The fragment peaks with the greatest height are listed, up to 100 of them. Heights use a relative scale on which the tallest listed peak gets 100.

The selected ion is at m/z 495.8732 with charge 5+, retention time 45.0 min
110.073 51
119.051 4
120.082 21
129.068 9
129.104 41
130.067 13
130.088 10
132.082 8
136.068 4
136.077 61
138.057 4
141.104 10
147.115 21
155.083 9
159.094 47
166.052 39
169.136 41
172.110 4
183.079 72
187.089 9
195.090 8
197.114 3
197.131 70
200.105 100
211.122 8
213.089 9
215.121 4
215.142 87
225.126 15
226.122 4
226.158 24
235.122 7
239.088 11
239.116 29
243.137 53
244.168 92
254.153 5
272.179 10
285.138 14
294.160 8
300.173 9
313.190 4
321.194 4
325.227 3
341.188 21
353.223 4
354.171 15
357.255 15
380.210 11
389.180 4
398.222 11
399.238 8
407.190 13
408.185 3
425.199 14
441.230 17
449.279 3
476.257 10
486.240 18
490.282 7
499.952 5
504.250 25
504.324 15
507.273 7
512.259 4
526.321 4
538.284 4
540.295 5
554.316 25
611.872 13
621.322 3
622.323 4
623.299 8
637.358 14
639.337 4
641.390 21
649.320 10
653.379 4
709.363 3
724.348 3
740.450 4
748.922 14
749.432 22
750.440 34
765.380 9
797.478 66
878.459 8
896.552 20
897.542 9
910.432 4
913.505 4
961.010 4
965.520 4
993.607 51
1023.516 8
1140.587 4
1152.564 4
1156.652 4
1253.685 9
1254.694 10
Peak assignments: 147.115 = y1+; 244.168 = y2+; 357.255 = y3+; 504.324 = y4+; 641.390 = y5+; 321.194 = y5++; 740.450 = y6+; 797.478 = y7+; 399.238 = y7++; 896.552 = y8+; 993.607 = y9+; 1156.652 = y10+; 748.922 = y13++; 961.010 = y16++; 200.105 = b2+; 313.190 = b3+; 129.104 = y1-H2O+; 130.088 = y1-NH3+; 226.158 = y2-H2O+; 183.079 = b2-NH3+; 425.199 = b4-NH3+; 538.284 = b5-NH3+; 172.110 = a2+; 169.136 = internal PV-CO; 197.131 = internal PV; 211.122 = internal TH-CO; 213.089 = internal PD; 215.142 = internal IE-CO; 225.126 = internal IE-H2O; 235.122 = internal HP; 239.116 = internal TH; 243.137 = internal IE; 254.153 = internal PVG; 272.179 = internal LW-CO; 285.138 = internal HF; 294.160 = internal GVH; 300.173 = internal LW; 341.188 = internal PDK; 353.223 = internal PVGV; 398.222 = internal HFL; 441.230 = internal GVHF; 490.282 = internal PVGVH; 504.250 = internal PDKY; 110.073 = imm. H; 120.082 = imm. F; 136.077 = imm. Y; 159.094 = imm. W
Candidate sequences:
1. AQIELWTHPDKYPVGVHFLPK (prob. 0.99)
Mods: none
Formula: C119H175N29O29
Precursor error: +7.5 ppm
Explained intensity: 73%
Bonds covered: 14 of 20
From protein: Adenosylhomocysteinase (AHCY, P23526)
Precursor neutral mass: 2474.330 Da
Order not shown by the fragments: A1-Q2, E4-L5, W6-H8, P9-K11

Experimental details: The specimen is from Homo sapiens. Precursor fragmentation: HCD.